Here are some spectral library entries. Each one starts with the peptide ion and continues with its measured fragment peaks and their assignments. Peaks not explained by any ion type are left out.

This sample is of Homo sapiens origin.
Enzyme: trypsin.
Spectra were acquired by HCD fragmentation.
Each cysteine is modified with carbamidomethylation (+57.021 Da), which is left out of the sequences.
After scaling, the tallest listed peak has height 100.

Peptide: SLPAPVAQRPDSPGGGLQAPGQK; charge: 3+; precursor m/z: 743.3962
-----
129.102[33] <y(1)-H2O>
147.112[10] <y(1)>
173.128[44] <a(2)>
201.123[16] <b(2)>
226.117[13] <int. APG>
275.171[9] <y(2)>
298.175[13] <b(3)>
429.246[27] <y(4)>
500.279[8] <y(5)>
676.694[16] <y(21) 3+>
732.875[9] <y(15) 2+>
796.903[8] <y(16) 2+>
832.426[40] <y(17) 2+>
881.951[11] <y(18) 2+>
930.487[100] <y(19) 2+>
966.006[16] <y(20) 2+>
1014.537[42] <y(21) 2+>
-----
Match probability: 99%

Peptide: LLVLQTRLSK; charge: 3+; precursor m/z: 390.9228
-----
101.071[9] <Q immonium>
129.102[38] <y(1)-H2O>
130.086[14] <y(1)-NH3>
147.112[21] <y(1)>
173.128[7] <int. LS-CO>
185.164[96] <int. LV-CO>
199.180[100] <a(2)>
201.123[4] <int. LS>
213.159[34] <int. LV>
227.175[29] <b(2)>
234.146[7] <y(2)>
242.149[6] <int. LQ>
294.180[4] <y(5)-NH3 2+>
347.225[4] <y(3)>
357.717[4] <y(6)-H2O 2+>
358.208[11] <y(6)-NH3 2+>
366.721[14] <y(6) 2+>
414.259[4] <y(7)-H2O 2+>
414.749[4] <y(7)-NH3 2+>
423.262[71] <y(7) 2+>
464.288[6] <y(8)-NH3 2+>
472.798[68] <y(8) 2+>
529.340[15] <y(9) 2+>
604.377[36] <y(5)>
714.421[9] <y(6)-H2O>
715.409[15] <y(6)-NH3>
732.434[89] <y(6)>
845.518[58] <y(7)>
-----
Match probability: 99%

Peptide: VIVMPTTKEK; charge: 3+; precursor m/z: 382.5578
-----
104.053[12] <M immonium>
129.102[18] <y(1)-H2O>
130.086[7] <y(1)-NH3>
147.113[10] <y(1)>
171.112[4] <int. PT-CO>
181.097[3] <int. PT-H2O>
185.165[100] <a(2)>
199.106[5] <int. PT>
203.121[60] <int. VM-CO>
212.139[2] <int. TK-H2O>
213.159[33] <b(2)>
230.150[10] <int. TK>
231.116[10] <int. VM>
258.145[2] <y(2)-H2O>
276.155[4] <y(2)>
282.145[3] <int. PTT-H2O>
300.155[2] <int. PTT>
312.229[3] <b(3)>
341.182[2] <int. TKE-H2O>
343.195[9] <y(6)-H2O 2+>
352.202[52] <y(6) 2+>
359.193[2] <int. TKE>
404.249[4] <y(3)>
408.716[2] <y(7)-H2O 2+>
409.212[2] <y(7)-NH3 2+>
417.723[9] <y(7) 2+>
428.250[8] <int. PTTK>
460.239[3] <int. TTKE>
487.283[2] <y(4)-H2O>
505.299[12] <y(4)>
557.290[10] <int. PTTKE>
588.336[5] <y(5)-H2O>
606.345[17] <y(5)>
685.390[9] <y(6)-H2O>
703.398[91] <y(6)>
834.436[15] <y(7)>
933.502[3] <y(8)>
-----
Match probability: 99%

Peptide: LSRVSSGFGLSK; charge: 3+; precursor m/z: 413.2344
-----
120.081[100] <F immonium>
129.102[88] <y(1)-H2O>
130.086[39] <y(1)-NH3>
143.118[20] <int. GL-CO>
147.113[55] <y(1)>
171.112[11] <int. GL>
173.128[41] <a(2)>
187.107[9] <int. VS>
201.123[20] <b(2)>
234.145[39] <y(2)>
258.145[11] <int. GLS>
276.166[11] <y(5) 2+>
404.249[37] <y(4)>
430.238[8] <int. SRVS>
551.315[10] <y(5)>
553.799[9] <y(11)-H2O 2+>
562.806[79] <y(11) 2+>
608.337[10] <y(6)>
659.382[8] <a(7)>
687.376[28] <b(7)>
695.371[10] <y(7)>
863.462[11] <y(9)-H2O>
891.463[11] <b(9)>
-----
Match probability: 99%